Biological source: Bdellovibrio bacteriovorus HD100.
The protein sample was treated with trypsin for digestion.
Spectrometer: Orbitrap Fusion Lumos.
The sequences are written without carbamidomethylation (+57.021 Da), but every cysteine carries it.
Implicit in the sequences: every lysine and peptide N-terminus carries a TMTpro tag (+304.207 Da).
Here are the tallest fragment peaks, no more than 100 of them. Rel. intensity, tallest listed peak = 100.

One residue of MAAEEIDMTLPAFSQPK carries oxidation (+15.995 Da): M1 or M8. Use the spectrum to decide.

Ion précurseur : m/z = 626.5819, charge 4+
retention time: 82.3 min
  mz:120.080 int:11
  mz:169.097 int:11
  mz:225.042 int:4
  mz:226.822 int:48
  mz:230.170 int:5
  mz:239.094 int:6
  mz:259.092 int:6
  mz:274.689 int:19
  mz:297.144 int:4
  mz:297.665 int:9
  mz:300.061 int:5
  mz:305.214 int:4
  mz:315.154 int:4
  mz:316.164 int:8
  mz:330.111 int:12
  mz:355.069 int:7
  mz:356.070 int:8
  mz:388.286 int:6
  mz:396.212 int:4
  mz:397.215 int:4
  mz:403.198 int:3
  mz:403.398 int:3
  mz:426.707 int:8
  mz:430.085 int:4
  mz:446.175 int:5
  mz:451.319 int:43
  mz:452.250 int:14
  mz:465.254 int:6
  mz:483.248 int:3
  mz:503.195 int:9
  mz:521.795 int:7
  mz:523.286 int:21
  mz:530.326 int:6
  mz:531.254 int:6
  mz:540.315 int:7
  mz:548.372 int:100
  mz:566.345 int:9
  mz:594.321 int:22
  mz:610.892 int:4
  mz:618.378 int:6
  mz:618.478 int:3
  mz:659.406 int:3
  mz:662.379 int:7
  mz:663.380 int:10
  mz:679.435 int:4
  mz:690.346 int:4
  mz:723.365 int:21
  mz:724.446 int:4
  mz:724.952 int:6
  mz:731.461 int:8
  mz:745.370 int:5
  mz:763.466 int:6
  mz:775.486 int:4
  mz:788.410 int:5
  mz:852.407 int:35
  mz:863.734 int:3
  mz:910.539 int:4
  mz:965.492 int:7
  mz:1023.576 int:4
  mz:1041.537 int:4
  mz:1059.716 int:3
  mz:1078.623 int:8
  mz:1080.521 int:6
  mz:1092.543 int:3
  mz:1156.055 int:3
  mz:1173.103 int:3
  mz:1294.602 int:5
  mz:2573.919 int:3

The modification is located at M1, i.e. M[+15.9949]AAEEIDMTLPAFSQPK. A fit to b3+ at 594.321, b4+ at 723.365 and b5+ at 852.407 is obtained with M1 and not with M8.

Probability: 99%
Peak identities:
m/z 120.08: F immonium
m/z 169.10: int(PA)
m/z 259.09: int(EE)
m/z 274.69: y2++
m/z 305.21: tag ion
m/z 316.16: int(PAF)
m/z 403.20: int(PAFS)
m/z 451.32: y1+
m/z 452.25: b1+
m/z 523.29: b2+
m/z 530.33: b3-CH4SO+
m/z 531.25: int(PAFSQ)
m/z 548.37: y2+
m/z 594.32: b3+
m/z 659.41: y3-NH3+
m/z 723.37: b4+
m/z 763.47: y4+
m/z 788.41: b5-CH4SO+
m/z 852.41: b5+
m/z 910.54: y5+
m/z 965.49: b6+
m/z 1078.62: y7+
m/z 1080.52: b7+
m/z 1294.60: b9-H2O+